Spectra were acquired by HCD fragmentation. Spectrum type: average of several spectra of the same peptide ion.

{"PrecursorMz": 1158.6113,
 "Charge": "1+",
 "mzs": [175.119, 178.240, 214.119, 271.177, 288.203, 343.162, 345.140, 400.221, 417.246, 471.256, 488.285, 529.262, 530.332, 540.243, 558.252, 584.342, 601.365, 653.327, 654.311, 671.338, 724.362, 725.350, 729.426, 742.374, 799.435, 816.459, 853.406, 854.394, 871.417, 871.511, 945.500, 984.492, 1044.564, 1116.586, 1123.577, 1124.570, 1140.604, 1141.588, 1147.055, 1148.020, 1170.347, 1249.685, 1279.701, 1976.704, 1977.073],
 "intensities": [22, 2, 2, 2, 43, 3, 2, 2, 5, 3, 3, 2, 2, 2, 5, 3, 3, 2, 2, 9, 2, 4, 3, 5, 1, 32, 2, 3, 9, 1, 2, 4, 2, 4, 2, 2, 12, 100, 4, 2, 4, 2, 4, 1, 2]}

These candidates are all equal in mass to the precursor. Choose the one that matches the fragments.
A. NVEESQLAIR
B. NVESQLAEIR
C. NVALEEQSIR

B

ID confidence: 0.99
Matched peaks: 1141.588 (precursor-NH3) | 288.203 (y2) | 816.459 (y7) | 175.119 (y1) | 1140.604 (precursor-H2O) | 671.338 (b6) | 871.417 (b8) | 742.374 (b7) | 558.252 (b5) | 417.246 (y3) | 984.492 (b9) | 725.350 (b7-NH3) | 584.342 (y5-NH3) | 854.394 (b8-NH3) | 601.365 (y5) | 488.285 (y4) | 729.426 (y6) | 343.162 (b3) | 540.243 (b5-H2O) | 945.500 (y8) | 654.311 (b6-NH3) | 853.406 (b8-H2O) | 724.362 (b7-H2O) | 214.119 (b2) | 1044.564 (y9) | 400.221 (int. SQLA) | 345.140 (int. ESQ) | 653.327 (b6-H2O) | 799.435 (y7-NH3)